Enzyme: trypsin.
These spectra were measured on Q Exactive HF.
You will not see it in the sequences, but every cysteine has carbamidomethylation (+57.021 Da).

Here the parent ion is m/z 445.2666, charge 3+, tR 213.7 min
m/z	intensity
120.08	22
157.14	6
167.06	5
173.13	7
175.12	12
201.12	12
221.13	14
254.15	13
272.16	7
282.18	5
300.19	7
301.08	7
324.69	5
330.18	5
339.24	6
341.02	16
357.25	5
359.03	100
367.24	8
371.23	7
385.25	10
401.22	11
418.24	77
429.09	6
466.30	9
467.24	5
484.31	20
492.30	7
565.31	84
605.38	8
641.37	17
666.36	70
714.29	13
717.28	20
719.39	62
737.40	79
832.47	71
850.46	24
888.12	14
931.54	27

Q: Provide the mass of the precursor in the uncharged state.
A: Evaluating 3 × (m/z − 1.00728) gives 1332.778 Da.

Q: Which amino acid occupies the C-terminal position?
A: R (arginine).

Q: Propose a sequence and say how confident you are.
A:
1. LASLVLATFGSVR, firm

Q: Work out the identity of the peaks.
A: 120.08 = immonium F, 173.13 = internal-SL-CO, 175.12 = y1, 201.12 = internal-SL, 254.15 = b3-H2O, 272.16 = b3, 282.18 = internal-SLV-H2O, 300.19 = internal-SLV, 357.25 = a4, 367.24 = b4-H2O, 371.23 = internal-ASLV, 385.25 = b4, 401.22 = y4-NH3, 418.24 = y4, 466.30 = b5-H2O, 484.31 = b5, 565.31 = y5, 666.36 = y6, 719.39 = y7-H2O, 737.40 = y7, 832.47 = y8-H2O, 931.54 = y9-H2O